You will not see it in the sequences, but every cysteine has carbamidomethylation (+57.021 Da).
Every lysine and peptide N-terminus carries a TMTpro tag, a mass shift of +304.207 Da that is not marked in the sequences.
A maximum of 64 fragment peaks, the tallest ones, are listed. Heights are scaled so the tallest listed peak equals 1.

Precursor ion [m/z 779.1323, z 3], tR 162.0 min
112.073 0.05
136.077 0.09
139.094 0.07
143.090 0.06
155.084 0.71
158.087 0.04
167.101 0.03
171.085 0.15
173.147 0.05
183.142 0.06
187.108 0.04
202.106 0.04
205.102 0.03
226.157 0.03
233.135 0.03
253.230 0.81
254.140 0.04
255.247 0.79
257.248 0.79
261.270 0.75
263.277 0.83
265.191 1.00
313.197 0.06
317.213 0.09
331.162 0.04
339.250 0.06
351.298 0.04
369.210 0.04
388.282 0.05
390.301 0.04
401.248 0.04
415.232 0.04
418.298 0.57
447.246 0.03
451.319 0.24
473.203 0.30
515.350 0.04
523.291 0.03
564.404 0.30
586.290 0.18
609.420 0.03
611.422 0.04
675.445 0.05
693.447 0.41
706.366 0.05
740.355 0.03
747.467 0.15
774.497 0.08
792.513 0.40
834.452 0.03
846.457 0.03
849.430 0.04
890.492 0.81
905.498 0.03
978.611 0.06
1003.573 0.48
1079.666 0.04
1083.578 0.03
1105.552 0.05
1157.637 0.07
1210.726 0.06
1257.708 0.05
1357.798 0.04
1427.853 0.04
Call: LPPYDLPGVTSVVELK - confident, 99%
Modifications: only the fixed ones
Chemical formula: C97[13C]14H181N19[15N]4O30
Explained intensity: 35%
Bond coverage: 11 of 15
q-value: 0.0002
Fragment ions:
451.319	y1+ +K
564.404	y2+ +L
693.447	y3+ +E
792.513	y4+ +V
978.611	y6+ +SV
1079.666	y7+ +T
418.298	b1+ +L
515.350	b2+ +P
890.492	b5+ +PYD
1003.573	b6+ +L
1157.637	b8+ +PG
774.497	y4-H2O+
390.301	a1+
473.203	internal PPYD
586.290	internal PPYDL
136.077	imm. Y

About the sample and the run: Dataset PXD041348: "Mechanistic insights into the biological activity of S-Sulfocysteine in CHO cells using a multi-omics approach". Sample origin: Cricetulus griseus. Recorded for this sample: run type: fraction series; strain: CHO-K1 GS; material: cells; extract: tryptic peptides, high pH reversed-phase fraction; fraction: fraction 3. Digestion enzyme: trypsin. For these measurements the instrument was timsTOF Pro.